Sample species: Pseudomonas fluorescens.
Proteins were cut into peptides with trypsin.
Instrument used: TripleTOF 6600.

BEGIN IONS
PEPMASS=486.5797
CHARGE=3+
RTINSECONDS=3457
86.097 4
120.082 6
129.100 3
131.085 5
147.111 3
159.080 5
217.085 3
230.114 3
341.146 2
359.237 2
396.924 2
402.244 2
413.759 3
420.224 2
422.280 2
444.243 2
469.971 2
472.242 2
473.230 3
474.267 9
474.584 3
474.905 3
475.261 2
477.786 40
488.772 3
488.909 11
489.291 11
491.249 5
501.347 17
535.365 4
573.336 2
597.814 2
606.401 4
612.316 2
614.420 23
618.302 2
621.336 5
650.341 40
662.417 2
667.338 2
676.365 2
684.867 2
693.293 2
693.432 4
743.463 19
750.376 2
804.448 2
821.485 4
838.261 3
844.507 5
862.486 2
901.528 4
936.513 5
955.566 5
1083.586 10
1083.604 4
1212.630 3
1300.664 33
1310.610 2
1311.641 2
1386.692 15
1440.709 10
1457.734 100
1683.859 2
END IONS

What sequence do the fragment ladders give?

The precursor at m/z 486.5797, charge 3+, has a neutral mass of 1456.717 Da.

In the y series, reading runs from the C-terminus and begins at water plus a proton (19.018):
y1 147.111: +128.093 = K
y3 422.280: +275.169 = a gap (could be F + K, in either order)
y4 535.365: +113.085 = L/I
y5 606.401: +71.036 = A
y6 693.432: +87.031 = S
y7 821.485: +128.053 = Q
y8 936.513: +115.028 = D
y9 1083.586: +147.073 = F
y10 1212.630: +129.044 = E
From: last y ion; to: whole peptide (MH+); difference: 245.09 = a gap (could be M + N, in either order)

From these steps alone: (245.09 Da)EFDQSAL(275.169 Da)K. L is written for L/I.

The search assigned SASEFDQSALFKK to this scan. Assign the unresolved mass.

Gap 245.09 -> SAS (245.101)
Gap 275.169 -> FK (275.163)
Whole peptide: calculated 1456.720 Da, measured 1456.717.

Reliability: 99%
Fragment matches:
m/z 86.097: L/I immonium
m/z 120.082: F immonium
m/z 147.111: y1
m/z 402.244: y7-H2O++
m/z 422.280: y3
m/z 535.365: y4
m/z 597.814: y10-H2O++
m/z 606.401: y5
m/z 650.341: y11++
m/z 693.432: y6
m/z 804.448: y7-NH3
m/z 821.485: y7
m/z 936.513: y8
m/z 1083.586: y9
m/z 1212.630: y10
m/z 1311.641: b12
m/z 1457.734: precursor